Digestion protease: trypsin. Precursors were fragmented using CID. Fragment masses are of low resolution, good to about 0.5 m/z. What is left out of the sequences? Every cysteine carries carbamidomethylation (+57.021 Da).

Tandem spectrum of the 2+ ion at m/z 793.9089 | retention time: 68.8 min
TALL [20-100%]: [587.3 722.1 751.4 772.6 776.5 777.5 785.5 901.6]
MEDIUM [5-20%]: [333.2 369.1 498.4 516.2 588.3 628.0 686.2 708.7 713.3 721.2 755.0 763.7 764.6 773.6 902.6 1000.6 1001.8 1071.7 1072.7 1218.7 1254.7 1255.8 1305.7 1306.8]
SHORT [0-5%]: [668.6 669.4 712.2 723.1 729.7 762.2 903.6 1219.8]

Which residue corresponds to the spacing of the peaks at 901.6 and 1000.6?
Delta = 99.0; match: valine (V) (residue mass 99.1).

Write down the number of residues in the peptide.
A total of 13 residues.

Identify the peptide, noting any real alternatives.
1. [Carbamyl]-THSFAVPRSVEWK (prob. 0.90)

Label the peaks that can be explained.
901.6 y7+; 587.3 b5+; 722.1 y12++; 902.6 y7+ isotope; 1254.7 b11+; 1071.7 y9+; 1255.8 b11+ isotope; 1000.6 y8+; 1218.7 y10+; 333.2 y2+; 1072.7 y9+ isotope; 1305.7 y11+; 1306.8 y11+ isotope; 516.2 b4+; 1001.8 y8+ isotope; 369.1 b3+; 588.3 b5+ isotope; 1219.8 y10+ isotope

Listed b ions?
b3, b4, b5 and b11.

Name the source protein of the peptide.
Methylthioribose-1-phosphate isomerase (mtnA, O31662), residues 2 to 14.

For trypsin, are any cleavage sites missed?
1, after R8.